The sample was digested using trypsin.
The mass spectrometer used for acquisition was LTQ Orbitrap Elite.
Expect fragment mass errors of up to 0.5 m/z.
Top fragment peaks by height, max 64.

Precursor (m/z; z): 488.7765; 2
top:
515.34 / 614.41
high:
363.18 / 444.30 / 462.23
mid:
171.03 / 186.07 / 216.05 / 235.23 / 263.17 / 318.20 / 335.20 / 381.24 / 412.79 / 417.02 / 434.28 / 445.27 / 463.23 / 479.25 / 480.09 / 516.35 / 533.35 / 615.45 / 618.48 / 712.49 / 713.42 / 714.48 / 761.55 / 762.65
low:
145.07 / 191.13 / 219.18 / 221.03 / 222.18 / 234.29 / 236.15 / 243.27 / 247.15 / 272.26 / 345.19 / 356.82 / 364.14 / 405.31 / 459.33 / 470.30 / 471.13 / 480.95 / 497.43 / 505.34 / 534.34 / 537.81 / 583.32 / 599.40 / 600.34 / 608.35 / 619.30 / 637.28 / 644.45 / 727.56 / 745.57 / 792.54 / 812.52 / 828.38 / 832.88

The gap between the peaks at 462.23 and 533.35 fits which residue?
The step is 71.12; alanine (A) has residue mass 71.04 and matches it.

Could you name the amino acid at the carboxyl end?
That is lysine (K).

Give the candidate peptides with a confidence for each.
SGAFVAPLSK
Match confidence: confident
Not ruled out: n/a

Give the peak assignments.
145.07 [b(2)]; 216.05 [b(3)]; 335.20 [a(4)]; 345.19 [b(4)-H2O]; 363.18 [b(4)]; 364.14 [b(4)+i]; 381.24 [y(7)^2]; 417.02 [y(8)^2]; 434.28 [a(5)]; 444.30 [y(4)]; 462.23 [b(5)]; 463.23 [b(5)+i]; 505.34 [a(6)]; 515.34 [y(5)]; 516.35 [y(5)+i]; 533.35 [b(6)]; 534.34 [b(6)+i]; 614.41 [y(6)]; 615.45 [y(6)+i]; 761.55 [y(7)]; 762.65 [y(7)+i]; 812.52 [b(9)-H2O]

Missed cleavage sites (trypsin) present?
Missed cleavages: none.